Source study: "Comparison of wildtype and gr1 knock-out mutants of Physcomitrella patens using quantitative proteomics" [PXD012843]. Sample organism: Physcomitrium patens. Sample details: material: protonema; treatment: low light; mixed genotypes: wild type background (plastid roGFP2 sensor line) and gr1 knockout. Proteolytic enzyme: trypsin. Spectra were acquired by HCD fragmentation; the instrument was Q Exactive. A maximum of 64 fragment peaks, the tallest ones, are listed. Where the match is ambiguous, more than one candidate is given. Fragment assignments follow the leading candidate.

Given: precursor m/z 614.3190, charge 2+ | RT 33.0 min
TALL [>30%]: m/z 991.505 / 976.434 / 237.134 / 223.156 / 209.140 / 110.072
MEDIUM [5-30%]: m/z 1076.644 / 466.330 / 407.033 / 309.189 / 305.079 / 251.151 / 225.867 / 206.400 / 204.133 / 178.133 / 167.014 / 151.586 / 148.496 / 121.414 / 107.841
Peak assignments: 204.133 = y2 +GK | 991.505 = y10 | 237.134 = b2 +HV | 209.140 = a2 | 110.072 = imm H
Best candidate: HVIGESNSTVGK - tentative
Precursor neutral mass: 1226.623 Da